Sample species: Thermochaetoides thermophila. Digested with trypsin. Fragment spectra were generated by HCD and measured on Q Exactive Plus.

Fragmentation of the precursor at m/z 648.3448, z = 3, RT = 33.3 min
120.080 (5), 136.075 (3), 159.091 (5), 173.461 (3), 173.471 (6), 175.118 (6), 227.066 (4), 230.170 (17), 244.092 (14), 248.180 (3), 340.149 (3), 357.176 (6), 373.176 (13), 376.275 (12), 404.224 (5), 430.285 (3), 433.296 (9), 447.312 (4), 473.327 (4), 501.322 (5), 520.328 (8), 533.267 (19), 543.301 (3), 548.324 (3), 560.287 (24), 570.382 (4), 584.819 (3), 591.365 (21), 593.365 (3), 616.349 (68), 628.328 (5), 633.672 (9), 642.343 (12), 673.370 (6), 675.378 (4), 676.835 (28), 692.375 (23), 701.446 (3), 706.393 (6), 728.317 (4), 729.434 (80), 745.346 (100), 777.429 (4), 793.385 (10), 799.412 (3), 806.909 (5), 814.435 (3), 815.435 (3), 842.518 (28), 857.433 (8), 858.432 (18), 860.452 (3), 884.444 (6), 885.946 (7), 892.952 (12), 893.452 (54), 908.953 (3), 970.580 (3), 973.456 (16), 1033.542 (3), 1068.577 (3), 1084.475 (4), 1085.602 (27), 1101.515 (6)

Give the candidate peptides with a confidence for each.
(+229.16)-SLADLLQDIPDETQR
Assignment confidence: very strong, 99%

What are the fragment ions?
175.12: y1 | 230.17: tag ion | 244.09: QD internal | 357.18: LQD internal | 373.18: y6^2 | 404.22: y3 | 430.29: b2 | 473.33: a3 | 501.32: b3 | 533.27: y4 | 616.35: b4 | 642.34: precursor-H2O^3 | 728.32: y6-NH3 | 729.43: b5 | 745.35: y6 | 842.52: b6 | 858.43: y7 | 970.58: b7 | 973.46: y8 | 1068.58: b8-NH3 | 1085.60: b8 | 1101.52: y9

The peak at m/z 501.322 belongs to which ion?
The peak at m/z 501.322 is b3: the first 3 residues (SLA), charge 1+.